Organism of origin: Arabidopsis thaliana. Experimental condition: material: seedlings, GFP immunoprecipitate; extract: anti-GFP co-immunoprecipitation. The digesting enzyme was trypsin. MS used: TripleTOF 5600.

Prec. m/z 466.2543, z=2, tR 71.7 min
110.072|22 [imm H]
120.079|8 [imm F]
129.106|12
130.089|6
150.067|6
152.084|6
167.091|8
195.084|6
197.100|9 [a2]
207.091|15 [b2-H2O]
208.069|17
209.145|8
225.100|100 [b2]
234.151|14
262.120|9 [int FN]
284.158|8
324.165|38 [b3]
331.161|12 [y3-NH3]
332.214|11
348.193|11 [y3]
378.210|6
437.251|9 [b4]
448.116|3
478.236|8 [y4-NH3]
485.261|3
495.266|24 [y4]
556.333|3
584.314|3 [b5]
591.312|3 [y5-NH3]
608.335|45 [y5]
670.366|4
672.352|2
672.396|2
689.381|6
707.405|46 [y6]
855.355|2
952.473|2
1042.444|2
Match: SHVLFNSK
Reliability: high
Modifications: none
Monoisotopic mass: 930.4923 Da
Error: +1.9 ppm
Explained intensity: 73%
Bonds covered: 4 of 7
Precursor neutral mass: 930.494 Da
Residues the ladder does not order: S1-H2, N6-K8